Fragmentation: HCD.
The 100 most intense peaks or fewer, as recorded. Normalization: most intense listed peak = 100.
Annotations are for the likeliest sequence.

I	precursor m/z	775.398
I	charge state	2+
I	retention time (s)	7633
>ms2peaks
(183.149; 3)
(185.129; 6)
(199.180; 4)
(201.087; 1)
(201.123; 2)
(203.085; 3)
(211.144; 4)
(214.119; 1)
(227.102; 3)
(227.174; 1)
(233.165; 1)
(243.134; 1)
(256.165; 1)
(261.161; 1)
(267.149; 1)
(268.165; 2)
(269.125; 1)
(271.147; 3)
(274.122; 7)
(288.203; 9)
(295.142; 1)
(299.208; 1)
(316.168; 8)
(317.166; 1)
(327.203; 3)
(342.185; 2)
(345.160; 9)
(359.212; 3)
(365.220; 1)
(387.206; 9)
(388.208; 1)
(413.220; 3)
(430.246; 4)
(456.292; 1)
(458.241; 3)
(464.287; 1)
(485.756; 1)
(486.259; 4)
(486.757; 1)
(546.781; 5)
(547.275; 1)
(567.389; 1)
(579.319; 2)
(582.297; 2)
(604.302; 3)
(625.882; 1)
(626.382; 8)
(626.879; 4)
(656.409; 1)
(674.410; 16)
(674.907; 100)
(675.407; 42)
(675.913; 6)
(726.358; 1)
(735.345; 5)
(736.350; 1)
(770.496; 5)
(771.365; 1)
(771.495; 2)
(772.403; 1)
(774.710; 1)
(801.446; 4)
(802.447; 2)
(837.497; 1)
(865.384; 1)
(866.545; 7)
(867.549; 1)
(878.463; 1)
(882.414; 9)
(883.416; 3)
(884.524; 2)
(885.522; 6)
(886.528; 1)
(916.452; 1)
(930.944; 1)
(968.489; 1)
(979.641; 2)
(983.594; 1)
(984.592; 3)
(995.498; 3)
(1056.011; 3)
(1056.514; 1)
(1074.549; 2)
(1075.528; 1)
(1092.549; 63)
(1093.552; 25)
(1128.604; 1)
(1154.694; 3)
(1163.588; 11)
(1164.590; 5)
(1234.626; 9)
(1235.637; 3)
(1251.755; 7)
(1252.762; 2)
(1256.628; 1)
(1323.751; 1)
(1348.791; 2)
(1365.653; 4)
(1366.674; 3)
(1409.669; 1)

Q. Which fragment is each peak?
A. 185.129 -> b2+; 274.122 -> internal-MAA; 288.203 -> y2+; 316.168 -> b3+; 359.212 -> a4+; 387.206 -> b4+; 388.208 -> b4+ iso1; 430.246 -> a5+; 458.241 -> b5+; 546.781 -> y9++; 582.297 -> y10++; 604.302 -> y5+; 735.345 -> y6+; 736.350 -> y6+ iso1; 865.384 -> y7-NH3+; 882.414 -> y7+; 883.416 -> y7+ iso1; 995.498 -> y8+; 1074.549 -> y9-H2O+; 1075.528 -> y9-NH3+; 1092.549 -> y9+; 1093.552 -> y9+ iso1; 1163.588 -> y10+; 1164.590 -> y10+ iso1; 1234.626 -> y11+; 1235.637 -> y11+ iso1; 1365.653 -> y12+

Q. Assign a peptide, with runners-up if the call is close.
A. AIMAAPLFMSNDLR
Match confidence: 99%